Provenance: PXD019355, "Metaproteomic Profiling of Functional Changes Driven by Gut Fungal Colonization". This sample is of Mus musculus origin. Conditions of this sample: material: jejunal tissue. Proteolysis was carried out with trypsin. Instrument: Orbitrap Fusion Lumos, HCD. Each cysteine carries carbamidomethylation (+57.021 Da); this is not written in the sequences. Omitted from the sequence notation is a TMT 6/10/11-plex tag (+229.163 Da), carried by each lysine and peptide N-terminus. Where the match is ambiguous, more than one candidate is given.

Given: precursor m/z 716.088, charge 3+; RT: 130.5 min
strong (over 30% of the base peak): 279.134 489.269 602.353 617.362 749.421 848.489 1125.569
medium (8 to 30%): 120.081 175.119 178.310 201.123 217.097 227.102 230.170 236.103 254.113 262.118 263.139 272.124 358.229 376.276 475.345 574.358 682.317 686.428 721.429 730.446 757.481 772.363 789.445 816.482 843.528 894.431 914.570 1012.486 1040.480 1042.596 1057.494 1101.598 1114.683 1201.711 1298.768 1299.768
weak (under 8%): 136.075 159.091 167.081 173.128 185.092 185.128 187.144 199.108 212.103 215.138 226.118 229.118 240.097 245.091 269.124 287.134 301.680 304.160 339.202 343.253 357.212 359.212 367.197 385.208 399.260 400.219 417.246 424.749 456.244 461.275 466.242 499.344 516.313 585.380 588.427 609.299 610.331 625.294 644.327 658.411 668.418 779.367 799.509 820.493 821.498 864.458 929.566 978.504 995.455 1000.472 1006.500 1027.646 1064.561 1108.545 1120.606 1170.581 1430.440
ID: QMIFVPSSIALLTVLER, 0.99
Mods: only the fixed ones
Backbone bonds with an ion: 16 of 16
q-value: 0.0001
Protein match: Estradiol 17-beta-dehydrogenase 11 (Hsd17b11, Q9EQ06)
Protein positions: 255-271
Organism: Mus musculus
Precursor neutral mass: 2145.242 Da
Annotation:
F immonium 120.08
int PS-H2O 167.08
int SI-CO 173.13
y1 175.12
int PS 185.09
int IA 185.13
int LT-CO 187.14
int SI 201.12
int LT 215.14
intact tag 230.17
int PSS-H2O 254.11
int PSS 272.12
y2-NH3 287.13
y2 304.16
y6-NH3 2+ 357.21
b1 358.23
int PSSI 385.21
int ALLT 399.26
y3-NH3 400.22
y3 417.25
int PSSIA 456.24
a2 461.28
b2 489.27
y4 516.31
a3 574.36
b3 602.35
y5 617.36
a4 721.43
y6 730.45
b4 749.42
y15-H2O 2+ 820.49
y7 843.53
b5 848.49
y8 914.57
y9 1027.65
b8-H2O 1101.60
y10 1114.68
y11 1201.71
y12 1298.77
y12 iso1 1299.77